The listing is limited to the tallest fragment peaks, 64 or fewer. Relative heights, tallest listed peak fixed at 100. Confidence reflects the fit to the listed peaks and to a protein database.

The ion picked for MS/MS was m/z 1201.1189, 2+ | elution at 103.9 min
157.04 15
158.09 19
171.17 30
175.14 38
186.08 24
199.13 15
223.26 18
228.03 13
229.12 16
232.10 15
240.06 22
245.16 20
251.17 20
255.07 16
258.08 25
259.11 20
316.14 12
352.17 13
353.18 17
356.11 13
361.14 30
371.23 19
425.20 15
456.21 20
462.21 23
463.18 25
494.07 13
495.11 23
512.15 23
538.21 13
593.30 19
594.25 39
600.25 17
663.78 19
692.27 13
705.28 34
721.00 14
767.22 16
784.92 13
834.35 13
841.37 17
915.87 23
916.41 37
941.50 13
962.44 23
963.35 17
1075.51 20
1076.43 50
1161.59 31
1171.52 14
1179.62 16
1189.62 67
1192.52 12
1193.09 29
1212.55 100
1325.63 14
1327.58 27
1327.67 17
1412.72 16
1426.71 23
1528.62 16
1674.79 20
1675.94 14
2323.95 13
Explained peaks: 175.14 y1+, 361.14 y3+, 705.28 y6+, 834.35 y7+, 962.44 y8+, 1075.51 y9+, 1212.55 y10+, 1325.63 y11+, 1426.71 y12+, 1674.79 y14+, 916.41 y15++, 199.13 b2+, 456.21 b4+, 1076.43 b9+, 1189.62 b10+, 157.04 y1-H2O+, 158.09 y1-NH3+, 245.16 y2-NH3+, 1171.52 b10-H2O+, 171.17 a2+, 1161.59 a10+, 663.78 b11++ or y11++, 1193.09 p-NH3++, 963.35 y8+ isotope, 1675.94 y14+ isotope
Peptide call: VVQEDRFTTIHIQELAC[Carbamidomethyl]VSR
Reliability: 99%
Alternatives: none
PTMs: carbamidomethylation on C17; Molecular formula: C103H169N31O33S; Theoretical neutral mass: 2400.2220 Da; Error: +0.5 ppm; Bond coverage: 13 of 19; From protein: DNA-directed RNA polymerase subunit beta (rpoB, P0A8V4); Protein positions: 822-841; Taxon: Escherichia coli; Measured neutral mass: 2400.223 Da

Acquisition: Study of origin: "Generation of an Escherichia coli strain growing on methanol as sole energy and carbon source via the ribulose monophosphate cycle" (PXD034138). Taxonomy: Escherichia coli. The sample: material: cells. The peptides come from proteins digested with trypsin. The data come from Orbitrap Fusion Lumos. Expect fragment mass errors of up to 0.5 m/z.